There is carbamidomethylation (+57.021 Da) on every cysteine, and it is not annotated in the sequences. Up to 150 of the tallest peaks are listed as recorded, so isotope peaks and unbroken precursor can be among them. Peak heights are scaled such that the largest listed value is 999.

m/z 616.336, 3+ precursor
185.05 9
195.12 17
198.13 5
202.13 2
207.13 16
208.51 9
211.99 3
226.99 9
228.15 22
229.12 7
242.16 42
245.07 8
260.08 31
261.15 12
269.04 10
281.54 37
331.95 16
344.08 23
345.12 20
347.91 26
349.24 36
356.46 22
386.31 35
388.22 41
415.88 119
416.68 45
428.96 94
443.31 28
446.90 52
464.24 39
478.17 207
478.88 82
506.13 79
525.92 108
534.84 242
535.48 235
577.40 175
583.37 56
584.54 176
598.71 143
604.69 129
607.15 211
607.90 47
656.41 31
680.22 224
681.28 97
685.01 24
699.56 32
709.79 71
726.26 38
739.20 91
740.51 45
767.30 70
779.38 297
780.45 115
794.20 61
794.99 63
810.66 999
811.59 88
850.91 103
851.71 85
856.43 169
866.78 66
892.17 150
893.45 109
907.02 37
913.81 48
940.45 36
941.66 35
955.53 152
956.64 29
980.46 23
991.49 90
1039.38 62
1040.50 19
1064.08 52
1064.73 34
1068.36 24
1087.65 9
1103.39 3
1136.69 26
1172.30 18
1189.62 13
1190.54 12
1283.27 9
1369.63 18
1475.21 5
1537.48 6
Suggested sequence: KVQSDGQIVLVDDW[+3.9949]IK
Probability correct: 90%
Lower-ranked matches: none close
Mods: oxidation to kynurenine on W14 | Elemental formula: C82H135N21O27 | Calculated mass: 1845.9836 Da | Backbone bonds with an ion: 8 of 15 | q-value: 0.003 | Protein match: ATP-dependent RNA helicase A (DHX9, Q08211) | Location: 1074-1089 | Measured neutral mass: 1845.986 Da
Assigned peaks: 260.08 y2, 680.22 y5, 779.38 y6, 446.90 y7++, 991.49 y8, 810.66 y14++, 228.15 b2, 443.31 b4, 856.43 b8, 428.96 b8++, 955.53 b9, 478.17 b9++, 534.84 b10++, 584.54 b11++, 699.56 b13++, 242.16 y2-H2O, 726.26 b7-NH3, 525.92 b10-H2O++, 850.91 b15++ or y15-H2O++, 681.28 y5 M+1, 780.45 y6 M+1, 956.64 b9 M+1

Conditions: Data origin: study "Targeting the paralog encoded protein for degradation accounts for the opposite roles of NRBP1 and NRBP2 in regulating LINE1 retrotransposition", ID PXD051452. The sample derives from Homo sapiens. Recorded for this sample: strain: MCF-7; material: cells; extract: immunoprecipitate, in-gel trypsin digest. Protein digestion was performed with trypsin. The fragment scans are low resolution (about ±0.5 m/z).